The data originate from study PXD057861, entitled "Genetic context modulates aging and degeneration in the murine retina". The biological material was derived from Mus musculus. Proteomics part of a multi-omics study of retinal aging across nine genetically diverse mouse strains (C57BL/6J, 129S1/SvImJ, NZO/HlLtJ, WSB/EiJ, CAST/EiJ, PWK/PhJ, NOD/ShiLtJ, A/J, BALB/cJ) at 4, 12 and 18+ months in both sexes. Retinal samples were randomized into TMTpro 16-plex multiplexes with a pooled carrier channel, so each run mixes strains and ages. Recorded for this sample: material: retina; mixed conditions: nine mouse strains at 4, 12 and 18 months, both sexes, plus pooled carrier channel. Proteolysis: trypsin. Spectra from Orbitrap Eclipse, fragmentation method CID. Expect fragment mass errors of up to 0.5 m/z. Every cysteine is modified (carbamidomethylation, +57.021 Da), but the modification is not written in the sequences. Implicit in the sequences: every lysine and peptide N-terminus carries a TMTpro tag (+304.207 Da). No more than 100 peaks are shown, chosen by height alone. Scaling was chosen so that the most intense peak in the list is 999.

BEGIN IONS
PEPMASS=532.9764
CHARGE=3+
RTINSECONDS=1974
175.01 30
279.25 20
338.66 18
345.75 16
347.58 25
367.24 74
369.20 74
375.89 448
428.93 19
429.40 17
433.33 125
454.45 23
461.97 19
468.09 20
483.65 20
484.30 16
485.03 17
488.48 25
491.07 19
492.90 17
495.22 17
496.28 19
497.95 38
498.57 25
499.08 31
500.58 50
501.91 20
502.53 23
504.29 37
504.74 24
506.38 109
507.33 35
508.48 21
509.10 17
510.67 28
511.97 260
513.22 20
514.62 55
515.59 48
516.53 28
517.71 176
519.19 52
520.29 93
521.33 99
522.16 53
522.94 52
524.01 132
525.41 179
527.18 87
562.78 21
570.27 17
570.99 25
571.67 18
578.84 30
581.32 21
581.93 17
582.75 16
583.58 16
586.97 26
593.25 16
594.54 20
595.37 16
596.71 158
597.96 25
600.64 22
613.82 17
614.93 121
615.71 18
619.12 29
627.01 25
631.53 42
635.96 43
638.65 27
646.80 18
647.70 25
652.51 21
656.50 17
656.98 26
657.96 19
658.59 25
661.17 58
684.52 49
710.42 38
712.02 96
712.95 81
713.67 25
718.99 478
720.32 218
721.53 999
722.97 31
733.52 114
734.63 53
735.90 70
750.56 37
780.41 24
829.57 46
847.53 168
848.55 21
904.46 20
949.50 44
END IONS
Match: QVVSEPQRPPR
Confidence in the match: strong, 95%
PTMs: only the fixed ones
Mass error: +0.3 ppm
Share of listed intensity explained: 25%
Backbone bonds with an ion: 6 of 10
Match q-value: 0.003
Organism: Mus musculus
Measured neutral mass: 1595.907 Da
Marked peaks:
175.01	y1
369.20	y3
525.41	y4
750.56	y6
375.89	y6++
433.33	b1
631.53	b3
847.53	b5
614.93	b8++
712.02	b10++
733.52	y6-NH3
527.18	parent-H2O+++
734.63	y6-NH3 M+1
848.55	b5 M+1